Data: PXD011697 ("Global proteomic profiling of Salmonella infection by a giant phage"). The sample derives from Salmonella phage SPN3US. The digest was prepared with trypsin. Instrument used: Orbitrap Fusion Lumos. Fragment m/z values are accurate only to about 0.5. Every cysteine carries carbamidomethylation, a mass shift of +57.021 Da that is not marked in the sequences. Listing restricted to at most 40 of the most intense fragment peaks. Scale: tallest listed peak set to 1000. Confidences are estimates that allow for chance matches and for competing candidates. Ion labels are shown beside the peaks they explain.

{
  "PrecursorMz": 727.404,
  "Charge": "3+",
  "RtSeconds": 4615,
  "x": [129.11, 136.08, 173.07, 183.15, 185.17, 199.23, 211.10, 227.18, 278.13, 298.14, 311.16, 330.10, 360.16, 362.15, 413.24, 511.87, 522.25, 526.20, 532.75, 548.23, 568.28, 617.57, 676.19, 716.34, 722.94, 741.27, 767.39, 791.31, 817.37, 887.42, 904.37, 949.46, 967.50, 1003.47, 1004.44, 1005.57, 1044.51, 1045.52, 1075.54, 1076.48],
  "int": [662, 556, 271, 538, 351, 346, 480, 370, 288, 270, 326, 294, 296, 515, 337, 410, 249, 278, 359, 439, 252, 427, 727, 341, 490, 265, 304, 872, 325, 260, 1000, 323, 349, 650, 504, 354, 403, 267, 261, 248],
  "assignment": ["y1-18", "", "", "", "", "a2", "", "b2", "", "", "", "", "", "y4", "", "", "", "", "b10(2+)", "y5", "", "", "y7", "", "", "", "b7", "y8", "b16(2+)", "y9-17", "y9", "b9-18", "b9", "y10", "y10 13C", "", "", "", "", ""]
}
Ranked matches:
* LLKPEADISPLVIDGAWGTGK 99%
Modified residues: none
Intensity explained: 49%
Bonds covered: 10 of 20
Order not fixed by the main ion series: K3-D7, I8-S9, G15-A16, G18-K21